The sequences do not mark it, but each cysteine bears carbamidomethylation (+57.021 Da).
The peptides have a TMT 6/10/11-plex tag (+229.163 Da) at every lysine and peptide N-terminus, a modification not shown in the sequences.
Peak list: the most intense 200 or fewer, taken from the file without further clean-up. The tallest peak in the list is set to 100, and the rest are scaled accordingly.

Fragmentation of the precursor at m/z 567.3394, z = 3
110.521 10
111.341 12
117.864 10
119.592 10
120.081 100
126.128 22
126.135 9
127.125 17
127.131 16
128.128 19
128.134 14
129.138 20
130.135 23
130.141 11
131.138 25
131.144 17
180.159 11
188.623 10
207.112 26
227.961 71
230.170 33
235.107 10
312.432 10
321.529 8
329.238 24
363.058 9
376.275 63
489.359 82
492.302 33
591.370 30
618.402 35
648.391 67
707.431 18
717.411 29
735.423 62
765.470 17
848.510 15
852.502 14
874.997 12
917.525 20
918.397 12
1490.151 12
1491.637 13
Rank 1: VYVGSISFELK
Posterior probability: 99%
Alternative assignments: none close
Monoisotopic mass: 1698.9962 Da; Mass error: +0.1 ppm; Intensity explained: 80%
Ions assigned: 120.08 imm. F | 489.36 y2 | 648.39 b4 | 376.28 y1 | 735.42 b5 | 618.40 y3 | 230.17 whole tag | 492.30 b2 | 591.37 b3 | 717.41 b5-H2O | 207.11 SF-CO internal | 131.14 reporter | 329.24 b1 | 130.14 reporter | 126.13 reporter | 917.53 b7-H2O | 129.14 reporter | 128.13 reporter | 707.43 a5 | 131.14 reporter | 127.13 reporter | 765.47 y4 | 127.13 reporter | 848.51 b6 | 128.13 reporter | 852.50 y5 | 130.14 reporter | 235.11 SF internal | 126.14 reporter

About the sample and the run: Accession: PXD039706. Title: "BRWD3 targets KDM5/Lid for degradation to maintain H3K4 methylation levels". The biological material was derived from Drosophila melanogaster. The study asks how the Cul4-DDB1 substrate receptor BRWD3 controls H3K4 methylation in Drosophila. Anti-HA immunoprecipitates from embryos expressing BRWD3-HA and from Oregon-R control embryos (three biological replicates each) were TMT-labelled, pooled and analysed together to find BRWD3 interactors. 18-24 h embryos lysed in NP40 buffer; anti-HA magnetic bead IP; methanol/chloroform precipitation, trypsin digestion, TMT10plex labelling, pooled; MudPIT (C18/SCX) nanoLC-MS/MS with data-dependent HCD on Orbitrap. Experimental condition: material: embryos; time: 18-24 h after egg laying; extract: anti-HA immunoprecipitation; mixed conditions: BRWD3-HA IP and Oregon-R control IP, 3 replicates each. The protease used was trypsin. Which instrument and fragmentation? Orbitrap Fusion and HCD.